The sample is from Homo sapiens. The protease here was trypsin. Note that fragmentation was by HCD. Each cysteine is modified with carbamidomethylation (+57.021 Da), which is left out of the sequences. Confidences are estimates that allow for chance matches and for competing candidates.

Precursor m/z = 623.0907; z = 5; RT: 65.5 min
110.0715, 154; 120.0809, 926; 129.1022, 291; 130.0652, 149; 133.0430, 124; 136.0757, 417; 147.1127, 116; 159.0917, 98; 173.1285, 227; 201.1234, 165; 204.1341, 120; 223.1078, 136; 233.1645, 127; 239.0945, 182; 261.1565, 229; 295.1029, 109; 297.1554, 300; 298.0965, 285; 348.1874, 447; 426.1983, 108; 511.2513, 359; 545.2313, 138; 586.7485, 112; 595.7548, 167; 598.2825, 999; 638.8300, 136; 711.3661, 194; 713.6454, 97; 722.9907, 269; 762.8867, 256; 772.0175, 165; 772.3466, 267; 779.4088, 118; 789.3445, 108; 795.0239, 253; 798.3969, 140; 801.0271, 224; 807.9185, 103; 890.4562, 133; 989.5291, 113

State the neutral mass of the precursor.
3110.417 Da, i.e. (m/z − 1.00728) × 5.

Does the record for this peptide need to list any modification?
No modification to report.

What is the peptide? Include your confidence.
CHTFTFSHATFCGPVRPYFSLSYSGGK (confidence 99%)

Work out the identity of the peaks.
147.1127 [y1] | 204.1341 [y2] | 261.1565 [y3] | 348.1874 [y4] | 511.2513 [y5] | 598.2825 [y6] | 711.3661 [y7] | 798.3969 [y8] | 779.4088 [y14(2+)] | 807.9185 [y15(2+)] | 298.0965 [b2] | 545.2313 [b9(2+)] | 595.7548 [b10(2+)] | 722.9907 [b18(3+)] | 772.0175 [b19(3+)] | 801.0271 [b20(3+)] | 129.1022 [y1-18] | 586.7485 [b10-18(2+)] | 133.0430 [a1] | 173.1285 [int. SL-28] | 201.1234 [int. SL] | 110.0715 [immonium H] | 120.0809 [immonium F] | 136.0757 [immonium Y] | 772.3466 [b19(3+) 13C]